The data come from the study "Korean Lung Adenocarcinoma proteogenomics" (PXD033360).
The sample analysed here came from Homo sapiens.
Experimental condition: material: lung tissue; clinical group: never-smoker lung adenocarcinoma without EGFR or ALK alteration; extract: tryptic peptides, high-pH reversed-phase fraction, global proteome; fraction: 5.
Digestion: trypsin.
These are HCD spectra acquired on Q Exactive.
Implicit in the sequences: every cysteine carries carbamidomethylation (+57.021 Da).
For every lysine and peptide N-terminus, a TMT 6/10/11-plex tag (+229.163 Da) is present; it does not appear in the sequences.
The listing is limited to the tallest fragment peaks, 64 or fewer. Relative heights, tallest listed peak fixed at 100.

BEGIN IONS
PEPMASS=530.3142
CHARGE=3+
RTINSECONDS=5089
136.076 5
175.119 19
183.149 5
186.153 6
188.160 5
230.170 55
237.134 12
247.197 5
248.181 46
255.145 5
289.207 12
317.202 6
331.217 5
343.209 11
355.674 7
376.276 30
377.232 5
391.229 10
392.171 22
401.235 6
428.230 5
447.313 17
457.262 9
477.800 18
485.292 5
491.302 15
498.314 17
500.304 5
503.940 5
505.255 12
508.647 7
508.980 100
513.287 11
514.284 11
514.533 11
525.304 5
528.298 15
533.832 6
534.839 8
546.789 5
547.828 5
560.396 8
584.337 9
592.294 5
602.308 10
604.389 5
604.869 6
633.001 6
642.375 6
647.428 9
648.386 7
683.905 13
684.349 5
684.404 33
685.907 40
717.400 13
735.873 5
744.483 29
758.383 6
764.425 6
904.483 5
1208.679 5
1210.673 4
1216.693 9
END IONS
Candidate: SGM[+15.9949]APRPSLAK - 98%
Molecular formula: C63[13C]8H123N17[15N]2O19S | Calculated mass: 1587.9172 Da | Precursor error: +2.2 ppm | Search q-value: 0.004 | Source protein: Vitronectin (VTN, P04004) | Specificity: one end was not made by the enzyme
Fragment ions: whole tag = 230.170 | a1 = 289.207 | b1 = 317.202 | y1 = 376.276 | y2 = 447.313 | b3-CH4SO = 457.262 | precursor-CH4SO+++ = 508.980 | b4-CH4SO = 528.298 | y8++ = 534.839 | y3 = 560.396 | b4 = 592.294 | y4 = 647.428 | y5 = 744.483